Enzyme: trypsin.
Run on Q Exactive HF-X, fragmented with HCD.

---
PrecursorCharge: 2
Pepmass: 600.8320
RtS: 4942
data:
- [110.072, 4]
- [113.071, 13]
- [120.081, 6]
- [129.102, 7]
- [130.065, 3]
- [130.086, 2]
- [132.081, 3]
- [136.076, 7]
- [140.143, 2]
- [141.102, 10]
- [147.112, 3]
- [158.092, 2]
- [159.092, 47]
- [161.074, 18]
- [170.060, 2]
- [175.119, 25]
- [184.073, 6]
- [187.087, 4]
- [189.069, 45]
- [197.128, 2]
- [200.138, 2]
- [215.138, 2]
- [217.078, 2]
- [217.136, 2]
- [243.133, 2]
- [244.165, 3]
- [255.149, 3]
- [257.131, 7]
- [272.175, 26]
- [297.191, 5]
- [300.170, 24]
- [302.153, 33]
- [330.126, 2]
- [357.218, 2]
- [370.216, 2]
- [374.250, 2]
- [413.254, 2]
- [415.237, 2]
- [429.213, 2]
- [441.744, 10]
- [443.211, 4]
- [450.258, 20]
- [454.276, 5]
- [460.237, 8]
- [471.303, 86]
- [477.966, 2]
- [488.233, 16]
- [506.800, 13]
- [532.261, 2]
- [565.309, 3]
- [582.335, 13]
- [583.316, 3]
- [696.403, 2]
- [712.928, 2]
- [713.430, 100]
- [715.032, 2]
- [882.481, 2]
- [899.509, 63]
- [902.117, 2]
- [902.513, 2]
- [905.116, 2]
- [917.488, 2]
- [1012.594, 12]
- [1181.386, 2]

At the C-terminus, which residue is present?
R, arginine.

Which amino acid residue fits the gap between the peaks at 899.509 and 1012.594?
Delta = 113.085; match: leucine or isoleucine (L/I) (residue mass 113.084).

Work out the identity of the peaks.
y1 175.12, y3 374.25, y4 471.30, y6 713.43, y6(2+) 357.22, y7 899.51, y7(2+) 450.26, y8 1012.59, y8(2+) 506.80, b2 189.07, b3 302.15, b4 488.23, y1-NH3 158.09, y4-NH3 454.28, y5-H2O 582.34, y6-NH3 696.40, y7-NH3 882.48, y7-NH3(2+) 441.74, a2 161.07, a4 460.24, int(AK) 200.14, int(IE-CO) 215.14, int(IE) 243.13, int(LW-CO) 272.18, int(PAK) 297.19, int(LW) 300.17, int(LWI) 413.25, int(WIE) 429.21, imm(W) 159.09

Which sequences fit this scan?
GMLWIEPAKR (99%)

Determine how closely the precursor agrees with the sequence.
Theoretical m/z 600.8315; mass error +0.8 ppm.